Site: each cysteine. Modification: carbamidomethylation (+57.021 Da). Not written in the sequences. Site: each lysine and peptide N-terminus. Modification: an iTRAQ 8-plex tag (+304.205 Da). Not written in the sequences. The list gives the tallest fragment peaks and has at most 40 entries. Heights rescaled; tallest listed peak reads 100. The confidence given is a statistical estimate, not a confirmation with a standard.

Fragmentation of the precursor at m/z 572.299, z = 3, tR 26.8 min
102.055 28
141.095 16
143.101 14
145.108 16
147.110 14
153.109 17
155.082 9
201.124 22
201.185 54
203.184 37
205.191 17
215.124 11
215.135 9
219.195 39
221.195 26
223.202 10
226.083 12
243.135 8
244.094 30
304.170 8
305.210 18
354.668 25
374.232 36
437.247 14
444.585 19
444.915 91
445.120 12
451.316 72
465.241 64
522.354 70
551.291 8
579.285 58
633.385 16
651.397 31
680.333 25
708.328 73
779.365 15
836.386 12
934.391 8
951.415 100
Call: CNEAGDIEAK (high, 99%)
PTMs: only the fixed ones; Molecular formula: C57[13C]14H119N19[15N]2O25S; Backbone bonds with an ion: 9 of 9; Neutral mass: 1713.875 Da; Order not shown by the fragments: none
Peak identities: imm(E) at 102.06 | int(IE-CO) at 215.14 | int(NE-H2O) at 226.08 | int(IE) at 243.14 | int(NE) at 244.09 | intact tag at 305.21 | y4-NH3 2+ at 374.23 | a1 at 437.25 | y1 at 451.32 | b1 at 465.24 | y2 at 522.35 | a2 at 551.29 | b2 at 579.29 | y3-H2O at 633.39 | y3 at 651.40 | a3 at 680.33 | b3 at 708.33 | b4 at 779.37 | b5 at 836.39 | b6-NH3 at 934.39 | b6 at 951.42

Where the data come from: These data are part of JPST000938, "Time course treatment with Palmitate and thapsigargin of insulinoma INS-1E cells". The material is from Rattus rattus. Sample details: material: INS-1E insulinoma cells; strain: INS-1E. enzyme=trypsin. Instrument: LTQ Orbitrap Velos, HCD.